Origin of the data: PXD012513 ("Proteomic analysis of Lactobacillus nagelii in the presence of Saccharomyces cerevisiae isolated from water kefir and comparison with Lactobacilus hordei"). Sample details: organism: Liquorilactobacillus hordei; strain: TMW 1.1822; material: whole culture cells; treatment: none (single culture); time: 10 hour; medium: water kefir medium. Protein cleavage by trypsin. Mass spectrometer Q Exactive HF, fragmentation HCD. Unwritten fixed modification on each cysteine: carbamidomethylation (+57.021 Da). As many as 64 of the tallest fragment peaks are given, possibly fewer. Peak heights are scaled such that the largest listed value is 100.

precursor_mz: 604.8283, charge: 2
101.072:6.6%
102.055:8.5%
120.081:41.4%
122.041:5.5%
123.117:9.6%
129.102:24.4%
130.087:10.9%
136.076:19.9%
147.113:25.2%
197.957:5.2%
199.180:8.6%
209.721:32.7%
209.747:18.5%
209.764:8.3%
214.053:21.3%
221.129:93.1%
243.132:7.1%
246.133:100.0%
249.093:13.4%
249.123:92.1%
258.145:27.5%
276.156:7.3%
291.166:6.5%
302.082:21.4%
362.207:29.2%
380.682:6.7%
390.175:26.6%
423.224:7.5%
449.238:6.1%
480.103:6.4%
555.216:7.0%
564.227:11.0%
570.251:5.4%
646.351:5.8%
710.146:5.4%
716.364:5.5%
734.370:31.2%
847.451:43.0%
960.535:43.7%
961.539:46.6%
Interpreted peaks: y1 +K = 147.113; y3 +SG = 291.166; y5 +TG = 449.238; y8 +EGV = 734.370; y9 +L = 847.451; y10 +L = 960.535; b2 +TF = 249.123; b3 +L = 362.207; y1-H2O = 129.102; y1-NH3 = 130.087; y8-H2O = 716.364; a2 = 221.129; internal LE = 243.132; internal GVT = 258.145; immonium E = 102.055; immonium F = 120.081; y10 13C = 961.539
Proposed sequence: TFLLEGVTGSGK
Match confidence: confident
Formula: C54H89N13O18 | Explained intensity: 60% | Bond coverage: 6 of 11 | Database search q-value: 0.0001 | Taxon: Liquorilactobacillus hordei